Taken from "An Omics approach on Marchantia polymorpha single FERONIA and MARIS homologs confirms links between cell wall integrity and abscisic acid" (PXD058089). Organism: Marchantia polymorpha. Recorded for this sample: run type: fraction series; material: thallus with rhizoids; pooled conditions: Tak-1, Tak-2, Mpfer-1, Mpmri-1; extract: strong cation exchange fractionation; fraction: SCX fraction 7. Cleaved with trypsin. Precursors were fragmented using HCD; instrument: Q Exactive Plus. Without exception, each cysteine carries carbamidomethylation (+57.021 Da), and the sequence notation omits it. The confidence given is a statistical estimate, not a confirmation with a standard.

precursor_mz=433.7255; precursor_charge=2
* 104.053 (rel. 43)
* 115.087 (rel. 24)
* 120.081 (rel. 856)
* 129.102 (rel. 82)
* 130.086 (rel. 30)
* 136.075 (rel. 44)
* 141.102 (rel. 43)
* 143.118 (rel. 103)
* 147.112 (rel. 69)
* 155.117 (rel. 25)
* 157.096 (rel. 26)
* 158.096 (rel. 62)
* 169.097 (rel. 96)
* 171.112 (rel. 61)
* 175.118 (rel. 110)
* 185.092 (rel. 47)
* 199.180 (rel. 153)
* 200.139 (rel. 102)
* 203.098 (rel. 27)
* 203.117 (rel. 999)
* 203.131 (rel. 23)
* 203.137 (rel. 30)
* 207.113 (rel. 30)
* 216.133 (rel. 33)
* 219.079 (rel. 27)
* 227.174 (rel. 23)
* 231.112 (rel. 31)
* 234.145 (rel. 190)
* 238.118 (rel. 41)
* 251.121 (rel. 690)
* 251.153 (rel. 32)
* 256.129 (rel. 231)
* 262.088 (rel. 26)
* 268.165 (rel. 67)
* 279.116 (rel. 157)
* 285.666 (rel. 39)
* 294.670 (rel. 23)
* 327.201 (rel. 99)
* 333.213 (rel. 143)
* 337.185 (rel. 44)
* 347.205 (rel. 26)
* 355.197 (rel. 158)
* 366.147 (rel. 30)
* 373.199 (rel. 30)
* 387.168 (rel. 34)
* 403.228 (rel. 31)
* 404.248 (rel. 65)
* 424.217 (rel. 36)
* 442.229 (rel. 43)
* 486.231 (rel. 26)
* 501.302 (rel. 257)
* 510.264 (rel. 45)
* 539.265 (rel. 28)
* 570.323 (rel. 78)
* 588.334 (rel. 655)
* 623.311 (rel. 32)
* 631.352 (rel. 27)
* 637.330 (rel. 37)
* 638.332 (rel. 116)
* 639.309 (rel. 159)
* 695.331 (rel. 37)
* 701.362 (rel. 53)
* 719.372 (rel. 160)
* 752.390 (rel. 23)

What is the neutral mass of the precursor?
865.436 Da. Working: subtract the proton mass 1.00728 from the m/z, then multiply by 2.

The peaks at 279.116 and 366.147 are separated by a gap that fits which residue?
A residue mass of 87.032, that of serine (S), matches the observed gap of 87.031.

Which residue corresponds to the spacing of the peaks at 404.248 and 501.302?
The gap is 97.054, which matches proline (P), residue mass 97.053.

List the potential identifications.
- FMSPAVSK (99%)

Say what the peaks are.
mz,ion
104.053,immonium M
120.081,immonium F
129.102,y_1-H2O
130.086,y_1-NH3
141.102,internal-PA-CO
143.118,internal-AV-CO
147.112,y_1
157.096,internal-SP-CO
169.097,internal-PA
171.112,internal-AV
185.092,internal-SP
216.133,y_2-H2O
219.079,internal-MS
234.145,y_2
238.118,internal-SPA-H2O
251.121,a_2
251.153,y_5²⁺
256.129,internal-SPA
268.165,internal-PAV
279.116,b_2
285.666,y_6-H2O²⁺
294.670,y_6²⁺
333.213,y_3
355.197,internal-SPAV
366.147,b_3
387.168,internal-MSPA
404.248,y_4
501.302,y_5
570.323,y_6-H2O
588.334,y_6
701.362,y_7-H2O
719.372,y_7
Probable co-eluting peptide: LIEYATR, charge 2, m/z 433.24; its peaks: y_1 175.118, b_2 227.174, y_3 347.205, y_4 510.264, y_5 639.309, y_6 752.390